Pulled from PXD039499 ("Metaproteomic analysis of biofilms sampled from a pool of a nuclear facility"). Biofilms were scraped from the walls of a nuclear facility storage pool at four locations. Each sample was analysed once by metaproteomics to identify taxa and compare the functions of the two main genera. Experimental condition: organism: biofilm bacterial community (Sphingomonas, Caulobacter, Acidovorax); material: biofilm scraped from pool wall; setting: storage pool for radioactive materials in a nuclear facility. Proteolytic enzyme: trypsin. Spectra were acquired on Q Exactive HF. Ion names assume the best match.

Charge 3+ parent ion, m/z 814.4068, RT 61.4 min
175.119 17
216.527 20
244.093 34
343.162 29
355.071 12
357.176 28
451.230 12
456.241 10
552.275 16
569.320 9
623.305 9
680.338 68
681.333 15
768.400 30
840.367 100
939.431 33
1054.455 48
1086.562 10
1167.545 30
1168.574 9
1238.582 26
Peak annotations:
175.119  y1 +R
451.230  y3 +FE
552.275  y4 +T
623.305  y5 +A
680.338  y6 +G
840.367  y7 +C[Carbamidomethyl]
939.431  y8 +V
1054.455  y9 +D
1167.545  y10 +L
1238.582  y11 +A
357.176  b4
456.241  b5 +V
569.320  b6 +I
1086.562  b11-H2O
244.093  internal DGA
343.162  internal DGAV
Candidates:
1. LDGAVIFASETVALDVC[Carbamidomethyl]GATFER 0.99
Elemental formula: C107H169N27O36S; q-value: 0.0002